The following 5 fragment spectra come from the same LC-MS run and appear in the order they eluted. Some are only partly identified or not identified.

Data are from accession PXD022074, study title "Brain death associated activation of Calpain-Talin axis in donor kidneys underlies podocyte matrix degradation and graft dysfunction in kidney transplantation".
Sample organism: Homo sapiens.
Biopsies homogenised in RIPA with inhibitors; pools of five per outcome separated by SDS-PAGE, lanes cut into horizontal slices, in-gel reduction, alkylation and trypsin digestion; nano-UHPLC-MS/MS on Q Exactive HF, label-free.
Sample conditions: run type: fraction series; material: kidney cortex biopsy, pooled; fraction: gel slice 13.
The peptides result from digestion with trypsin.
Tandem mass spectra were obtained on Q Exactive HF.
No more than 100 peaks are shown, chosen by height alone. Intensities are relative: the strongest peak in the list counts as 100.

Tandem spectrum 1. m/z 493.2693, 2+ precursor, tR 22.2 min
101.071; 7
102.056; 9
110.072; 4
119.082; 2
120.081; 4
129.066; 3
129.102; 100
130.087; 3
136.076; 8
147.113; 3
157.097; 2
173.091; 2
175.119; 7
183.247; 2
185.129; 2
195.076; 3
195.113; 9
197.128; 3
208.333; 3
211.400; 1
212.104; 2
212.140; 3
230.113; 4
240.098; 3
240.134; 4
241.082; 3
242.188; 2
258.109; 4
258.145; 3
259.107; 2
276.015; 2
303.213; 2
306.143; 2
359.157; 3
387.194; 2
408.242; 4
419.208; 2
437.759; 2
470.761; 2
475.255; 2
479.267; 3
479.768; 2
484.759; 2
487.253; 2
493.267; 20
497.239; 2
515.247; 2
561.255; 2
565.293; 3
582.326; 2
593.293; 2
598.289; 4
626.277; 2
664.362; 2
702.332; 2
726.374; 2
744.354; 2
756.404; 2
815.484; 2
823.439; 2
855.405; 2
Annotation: -
Rank 1: unknown

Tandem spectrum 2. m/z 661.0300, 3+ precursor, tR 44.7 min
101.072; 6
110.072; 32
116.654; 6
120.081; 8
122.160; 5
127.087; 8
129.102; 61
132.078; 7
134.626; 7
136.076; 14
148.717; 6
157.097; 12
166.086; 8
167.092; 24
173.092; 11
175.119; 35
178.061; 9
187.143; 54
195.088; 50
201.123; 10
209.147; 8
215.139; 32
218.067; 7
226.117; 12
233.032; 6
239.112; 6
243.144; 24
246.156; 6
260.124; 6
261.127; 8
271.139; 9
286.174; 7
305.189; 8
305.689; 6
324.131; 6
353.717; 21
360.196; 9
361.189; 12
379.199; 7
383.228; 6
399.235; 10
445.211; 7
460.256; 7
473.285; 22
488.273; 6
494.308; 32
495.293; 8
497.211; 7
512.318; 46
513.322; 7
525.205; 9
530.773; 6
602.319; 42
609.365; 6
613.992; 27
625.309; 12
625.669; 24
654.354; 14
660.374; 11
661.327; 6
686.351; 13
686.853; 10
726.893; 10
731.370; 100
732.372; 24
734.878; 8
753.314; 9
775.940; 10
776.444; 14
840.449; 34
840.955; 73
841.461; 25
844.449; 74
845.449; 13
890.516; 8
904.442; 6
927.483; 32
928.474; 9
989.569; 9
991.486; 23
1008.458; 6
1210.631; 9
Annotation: -
Rank 1: unassigned

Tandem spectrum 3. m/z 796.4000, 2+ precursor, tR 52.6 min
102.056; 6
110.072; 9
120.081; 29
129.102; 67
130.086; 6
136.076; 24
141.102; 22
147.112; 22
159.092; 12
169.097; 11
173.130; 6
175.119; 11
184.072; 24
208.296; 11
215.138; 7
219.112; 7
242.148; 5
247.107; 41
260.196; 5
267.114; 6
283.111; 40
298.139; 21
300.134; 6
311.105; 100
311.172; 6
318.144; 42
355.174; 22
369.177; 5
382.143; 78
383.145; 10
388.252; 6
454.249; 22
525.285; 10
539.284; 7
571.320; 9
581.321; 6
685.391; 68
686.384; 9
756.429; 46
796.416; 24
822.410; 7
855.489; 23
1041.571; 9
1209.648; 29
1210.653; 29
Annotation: -
Rank 1: not identified

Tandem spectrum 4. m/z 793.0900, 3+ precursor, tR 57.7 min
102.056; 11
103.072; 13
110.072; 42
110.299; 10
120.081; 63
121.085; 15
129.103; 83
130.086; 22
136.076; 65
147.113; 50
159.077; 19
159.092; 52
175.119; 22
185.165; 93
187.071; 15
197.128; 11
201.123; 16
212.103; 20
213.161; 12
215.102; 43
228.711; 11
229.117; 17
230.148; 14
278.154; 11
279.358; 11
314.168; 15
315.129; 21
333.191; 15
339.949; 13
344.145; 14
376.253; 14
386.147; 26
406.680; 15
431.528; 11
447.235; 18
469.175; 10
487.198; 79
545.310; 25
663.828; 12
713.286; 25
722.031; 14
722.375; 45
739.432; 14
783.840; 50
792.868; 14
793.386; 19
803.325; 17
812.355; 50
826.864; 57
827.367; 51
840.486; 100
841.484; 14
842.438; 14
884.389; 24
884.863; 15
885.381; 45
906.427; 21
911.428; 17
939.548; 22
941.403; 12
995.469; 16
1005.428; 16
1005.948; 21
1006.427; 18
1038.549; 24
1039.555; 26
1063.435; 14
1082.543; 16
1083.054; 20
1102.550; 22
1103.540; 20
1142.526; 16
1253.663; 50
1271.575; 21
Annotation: -
Rank 1: unknown

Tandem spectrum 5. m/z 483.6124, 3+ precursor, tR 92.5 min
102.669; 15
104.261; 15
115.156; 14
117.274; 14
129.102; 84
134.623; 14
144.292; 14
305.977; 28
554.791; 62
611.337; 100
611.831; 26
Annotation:
y8++ 554.791
y9++ 611.337
Rank 1: KVLSWPFLM[+15.9949]RR (prob. 0.60)